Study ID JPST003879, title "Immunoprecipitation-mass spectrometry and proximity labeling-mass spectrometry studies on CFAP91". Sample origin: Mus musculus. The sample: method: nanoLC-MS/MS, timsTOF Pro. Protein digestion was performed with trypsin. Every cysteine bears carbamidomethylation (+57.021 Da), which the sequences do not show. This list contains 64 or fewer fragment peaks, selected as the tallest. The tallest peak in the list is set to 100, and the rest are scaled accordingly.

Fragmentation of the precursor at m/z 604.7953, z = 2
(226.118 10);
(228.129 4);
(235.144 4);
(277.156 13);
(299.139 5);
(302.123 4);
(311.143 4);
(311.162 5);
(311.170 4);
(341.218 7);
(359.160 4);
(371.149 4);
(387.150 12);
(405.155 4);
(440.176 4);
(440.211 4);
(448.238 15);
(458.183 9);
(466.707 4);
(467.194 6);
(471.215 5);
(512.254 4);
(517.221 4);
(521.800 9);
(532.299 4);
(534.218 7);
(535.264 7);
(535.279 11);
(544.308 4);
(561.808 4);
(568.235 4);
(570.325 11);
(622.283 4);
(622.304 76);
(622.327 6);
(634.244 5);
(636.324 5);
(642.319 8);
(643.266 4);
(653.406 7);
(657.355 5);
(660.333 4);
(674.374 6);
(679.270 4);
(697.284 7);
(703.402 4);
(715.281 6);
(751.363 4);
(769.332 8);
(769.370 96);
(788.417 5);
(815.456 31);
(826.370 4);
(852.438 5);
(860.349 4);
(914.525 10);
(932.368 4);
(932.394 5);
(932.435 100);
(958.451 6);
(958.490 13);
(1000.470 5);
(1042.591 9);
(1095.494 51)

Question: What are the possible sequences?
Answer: IYYFSSTEAK
Assignment confidence: confident, 99%
Not ruled out: none found

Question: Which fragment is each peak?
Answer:
ion	m/z
b2	277.156
b3	440.211
y4	448.238
y5	535.279
y6	622.304
y7-H2O	751.363
y7	769.370
y8	932.435
y9	1095.494